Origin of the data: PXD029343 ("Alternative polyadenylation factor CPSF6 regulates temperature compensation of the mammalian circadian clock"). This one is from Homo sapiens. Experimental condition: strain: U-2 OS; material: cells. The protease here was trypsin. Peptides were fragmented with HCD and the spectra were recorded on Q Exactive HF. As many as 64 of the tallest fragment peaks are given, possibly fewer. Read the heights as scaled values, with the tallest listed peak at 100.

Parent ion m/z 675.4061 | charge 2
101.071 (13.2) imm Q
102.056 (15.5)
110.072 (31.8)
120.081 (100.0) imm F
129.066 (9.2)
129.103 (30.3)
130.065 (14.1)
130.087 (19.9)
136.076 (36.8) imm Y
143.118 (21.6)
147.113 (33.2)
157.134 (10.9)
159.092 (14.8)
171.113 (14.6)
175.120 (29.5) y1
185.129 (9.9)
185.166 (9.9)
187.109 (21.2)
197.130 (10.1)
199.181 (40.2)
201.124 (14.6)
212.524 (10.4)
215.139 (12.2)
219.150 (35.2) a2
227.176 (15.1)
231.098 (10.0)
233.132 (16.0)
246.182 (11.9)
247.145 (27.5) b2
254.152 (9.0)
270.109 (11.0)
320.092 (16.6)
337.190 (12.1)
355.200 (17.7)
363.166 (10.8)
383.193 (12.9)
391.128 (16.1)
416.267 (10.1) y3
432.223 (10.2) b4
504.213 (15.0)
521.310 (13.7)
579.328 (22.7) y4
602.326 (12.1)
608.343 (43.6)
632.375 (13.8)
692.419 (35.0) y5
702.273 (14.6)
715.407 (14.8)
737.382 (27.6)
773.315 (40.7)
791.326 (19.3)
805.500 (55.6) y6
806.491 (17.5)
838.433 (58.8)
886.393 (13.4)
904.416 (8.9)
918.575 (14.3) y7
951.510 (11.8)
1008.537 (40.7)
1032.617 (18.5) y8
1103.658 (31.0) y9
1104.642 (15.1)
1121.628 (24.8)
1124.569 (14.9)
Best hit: VFANILLYIQR
Confidence in the match: 0.99
Lower-ranked matches: -
Molecular formula: C65H104N16O15; Mass error: +8.1 ppm; Intensity explained: 32%; Bonds covered: 8 of 10; Precursor neutral mass: 1348.798 Da
Another precursor seems to contribute: EGTIGDM[Oxidation]AILGITESFQVK, charge 3, m/z 675.68; its peaks: y1 147.113, y2 246.182, y4 521.310, y5 608.343, y6 737.382, b8 791.326, y7 838.433, b9 904.416, y9 1008.537, y10 1121.628